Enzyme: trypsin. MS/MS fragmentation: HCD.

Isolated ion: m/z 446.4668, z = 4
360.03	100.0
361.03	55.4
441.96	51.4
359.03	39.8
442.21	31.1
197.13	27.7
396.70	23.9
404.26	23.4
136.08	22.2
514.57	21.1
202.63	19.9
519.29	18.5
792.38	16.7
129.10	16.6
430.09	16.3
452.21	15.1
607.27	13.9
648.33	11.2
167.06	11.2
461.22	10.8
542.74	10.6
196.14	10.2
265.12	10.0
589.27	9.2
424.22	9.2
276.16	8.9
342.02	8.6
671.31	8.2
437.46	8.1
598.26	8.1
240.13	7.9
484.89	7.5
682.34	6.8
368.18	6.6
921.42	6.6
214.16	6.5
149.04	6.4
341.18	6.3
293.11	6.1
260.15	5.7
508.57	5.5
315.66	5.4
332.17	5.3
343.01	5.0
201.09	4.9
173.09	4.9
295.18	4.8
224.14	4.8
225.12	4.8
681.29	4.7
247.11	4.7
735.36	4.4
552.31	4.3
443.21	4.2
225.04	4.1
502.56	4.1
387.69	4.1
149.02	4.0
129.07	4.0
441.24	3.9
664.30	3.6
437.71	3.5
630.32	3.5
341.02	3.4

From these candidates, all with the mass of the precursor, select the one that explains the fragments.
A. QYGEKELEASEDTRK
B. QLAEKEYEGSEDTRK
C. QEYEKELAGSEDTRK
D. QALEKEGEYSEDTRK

Chosen: B (QLAEKEYEGSEDTRK).

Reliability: 99%
Assignments:
y3: 404.26
y3 2+: 202.63
y4: 519.29
y4 2+: 260.15
y5: 648.33
y6: 735.36
y6 2+: 368.18
y7: 792.38
y7 2+: 396.70
y8: 921.42
y8 2+: 461.22
y9 2+: 542.74
y10 2+: 607.27
y11 2+: 671.31
y13 3+: 514.57
y1-H2O: 129.10
y5-H2O: 630.32
y5-H2O 2+: 315.66
y7-H2O 2+: 387.69
y8-H2O 2+: 452.21
y10-H2O 2+: 598.26
b2-H2O: 224.14
b2-NH3: 225.12
b3-H2O: 295.18
b4-H2O: 424.22
b5-H2O: 552.31
b6-NH3: 682.34
b6-H2O 2+: 341.18
b12-H2O 2+: 681.29
a2: 214.16
p-H2O 4+: 441.96
p-NH3 4+: 442.21
int(AE-CO): 173.09
int(AE): 201.09
int(EY-CO): 265.12
int(EY): 293.11
immonium Y: 136.08